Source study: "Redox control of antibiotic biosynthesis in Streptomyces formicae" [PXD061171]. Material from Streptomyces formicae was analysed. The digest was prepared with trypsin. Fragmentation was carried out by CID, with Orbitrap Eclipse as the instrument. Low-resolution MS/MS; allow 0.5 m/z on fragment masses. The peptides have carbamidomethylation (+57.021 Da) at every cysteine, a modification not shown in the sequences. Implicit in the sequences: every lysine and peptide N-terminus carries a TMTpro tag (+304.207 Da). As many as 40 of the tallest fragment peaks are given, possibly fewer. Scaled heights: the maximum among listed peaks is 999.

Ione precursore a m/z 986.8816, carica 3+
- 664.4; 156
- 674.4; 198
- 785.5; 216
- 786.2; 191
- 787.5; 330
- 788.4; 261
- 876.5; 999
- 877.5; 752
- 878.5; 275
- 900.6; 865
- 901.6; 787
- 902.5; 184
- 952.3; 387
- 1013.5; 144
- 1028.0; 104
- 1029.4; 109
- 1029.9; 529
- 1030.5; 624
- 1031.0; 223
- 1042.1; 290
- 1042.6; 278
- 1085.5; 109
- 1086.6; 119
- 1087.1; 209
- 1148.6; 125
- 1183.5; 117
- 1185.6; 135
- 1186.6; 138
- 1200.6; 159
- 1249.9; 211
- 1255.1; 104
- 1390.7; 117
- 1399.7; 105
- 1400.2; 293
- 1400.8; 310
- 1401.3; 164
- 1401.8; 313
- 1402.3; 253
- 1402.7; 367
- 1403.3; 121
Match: unknown
Neutral mass: 2957.623 Da